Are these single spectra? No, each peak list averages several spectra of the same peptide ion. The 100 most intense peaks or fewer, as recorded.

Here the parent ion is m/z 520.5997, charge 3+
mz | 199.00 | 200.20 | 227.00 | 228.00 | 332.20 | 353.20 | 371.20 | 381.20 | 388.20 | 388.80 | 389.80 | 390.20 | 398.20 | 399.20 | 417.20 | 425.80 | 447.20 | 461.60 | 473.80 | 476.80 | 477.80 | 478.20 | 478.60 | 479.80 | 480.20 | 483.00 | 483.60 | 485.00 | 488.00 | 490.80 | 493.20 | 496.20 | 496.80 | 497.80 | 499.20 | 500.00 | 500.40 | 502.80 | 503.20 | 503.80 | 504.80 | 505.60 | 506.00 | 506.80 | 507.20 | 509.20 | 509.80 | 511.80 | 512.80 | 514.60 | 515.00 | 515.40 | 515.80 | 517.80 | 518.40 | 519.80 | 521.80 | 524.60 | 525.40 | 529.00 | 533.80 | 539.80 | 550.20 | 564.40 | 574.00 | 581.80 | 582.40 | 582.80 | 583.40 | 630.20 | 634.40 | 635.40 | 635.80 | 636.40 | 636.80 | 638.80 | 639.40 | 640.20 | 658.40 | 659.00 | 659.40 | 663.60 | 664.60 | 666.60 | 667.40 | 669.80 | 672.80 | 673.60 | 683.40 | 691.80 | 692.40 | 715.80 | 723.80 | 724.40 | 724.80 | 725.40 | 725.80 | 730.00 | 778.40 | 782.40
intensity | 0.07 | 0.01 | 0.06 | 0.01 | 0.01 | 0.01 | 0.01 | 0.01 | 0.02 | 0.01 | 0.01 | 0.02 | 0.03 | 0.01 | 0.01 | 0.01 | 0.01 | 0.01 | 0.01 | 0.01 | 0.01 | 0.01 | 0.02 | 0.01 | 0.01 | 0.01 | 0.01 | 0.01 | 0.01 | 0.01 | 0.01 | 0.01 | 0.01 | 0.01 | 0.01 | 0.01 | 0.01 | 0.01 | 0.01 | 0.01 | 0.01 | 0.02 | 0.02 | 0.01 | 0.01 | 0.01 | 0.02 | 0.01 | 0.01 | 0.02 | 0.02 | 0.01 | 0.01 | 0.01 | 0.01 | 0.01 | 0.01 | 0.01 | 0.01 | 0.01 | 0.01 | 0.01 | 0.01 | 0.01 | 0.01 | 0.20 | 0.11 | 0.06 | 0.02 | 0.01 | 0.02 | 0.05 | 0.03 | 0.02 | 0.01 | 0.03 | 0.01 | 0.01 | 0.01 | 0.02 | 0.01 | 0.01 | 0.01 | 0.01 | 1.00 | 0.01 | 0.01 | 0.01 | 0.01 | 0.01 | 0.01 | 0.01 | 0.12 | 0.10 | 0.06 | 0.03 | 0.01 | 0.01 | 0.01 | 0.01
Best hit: ILGNPTADDM[Oxidation]VNKR - secure
Mods: oxidation on M10 | Molecular formula: C64H110N20O23S | Theoretical neutral mass: 1558.7773 Da | Residues whose order the peaks leave open: P5-R14
What each peak is: 227.00 = b2, 398.20 = b4, 399.20 = b4 iso1, 581.80 = y10^2, 638.80 = y11^2, 667.40 = y12^2 or b7, 723.80 = y13^2

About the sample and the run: The sample material stems from Danio rerio. The technique used to fragment the peptides was CID. Low-resolution MS/MS; allow 0.5 m/z on fragment masses.